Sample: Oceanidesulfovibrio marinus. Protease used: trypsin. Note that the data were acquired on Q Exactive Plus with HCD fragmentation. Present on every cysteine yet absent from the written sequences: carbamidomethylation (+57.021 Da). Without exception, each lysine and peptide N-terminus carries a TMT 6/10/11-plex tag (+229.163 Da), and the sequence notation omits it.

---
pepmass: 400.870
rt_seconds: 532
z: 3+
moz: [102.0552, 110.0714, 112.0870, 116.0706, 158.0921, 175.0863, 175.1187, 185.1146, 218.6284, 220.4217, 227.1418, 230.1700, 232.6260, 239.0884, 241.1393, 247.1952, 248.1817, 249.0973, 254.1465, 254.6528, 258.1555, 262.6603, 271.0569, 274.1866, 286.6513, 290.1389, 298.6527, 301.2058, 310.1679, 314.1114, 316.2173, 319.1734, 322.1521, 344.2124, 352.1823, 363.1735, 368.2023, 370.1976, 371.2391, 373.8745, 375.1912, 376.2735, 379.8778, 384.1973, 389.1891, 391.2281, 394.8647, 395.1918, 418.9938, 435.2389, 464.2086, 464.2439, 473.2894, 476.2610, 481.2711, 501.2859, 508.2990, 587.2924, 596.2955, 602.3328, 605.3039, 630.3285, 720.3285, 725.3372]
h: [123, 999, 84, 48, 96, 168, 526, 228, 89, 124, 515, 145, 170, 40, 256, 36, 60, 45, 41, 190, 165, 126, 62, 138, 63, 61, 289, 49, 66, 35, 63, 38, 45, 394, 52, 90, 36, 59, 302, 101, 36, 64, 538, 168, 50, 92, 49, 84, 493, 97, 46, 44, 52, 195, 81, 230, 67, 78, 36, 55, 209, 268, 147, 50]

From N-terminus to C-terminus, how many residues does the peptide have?
It has 7 residues.

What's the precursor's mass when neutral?
1199.588 Da. Working: subtract the proton mass 1.00728 from the m/z, then multiply by 3.

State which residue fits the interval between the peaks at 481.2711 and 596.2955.
Taking the difference yields 115.0244, in agreement with aspartate (D), residue mass 115.0269.

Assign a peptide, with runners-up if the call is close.
NHDEW[Oxidation]VR [90%]

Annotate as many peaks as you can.
175.1187 is y1; 274.1866 is y2; 476.2610 is y3; 605.3039 is y4; 720.3285 is y5; 344.2124 is b1; 481.2711 is b2; 241.1393 is b2²⁺; 596.2955 is b3; 298.6527 is b3²⁺; 725.3372 is b4; 363.1735 is b4²⁺; 464.2086 is b5²⁺; 158.0921 is y1-NH3; 587.2924 is y4-H2O; 464.2439 is b2-NH3; 232.6260 is b2-NH3²⁺; 290.1389 is b3-NH3²⁺; 316.2173 is a1; 394.8647 is prec-H2O³⁺; 395.1918 is prec-NH3³⁺; 102.0552 is E immonium; 110.0714 is H immonium; 112.0870 is R-NH3 immonium; 230.1700 is whole tag

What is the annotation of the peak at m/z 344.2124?
The peak at m/z 344.2124 is b1: the first residue (N), charge 1+.

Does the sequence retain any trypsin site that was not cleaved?
No missed cleavages.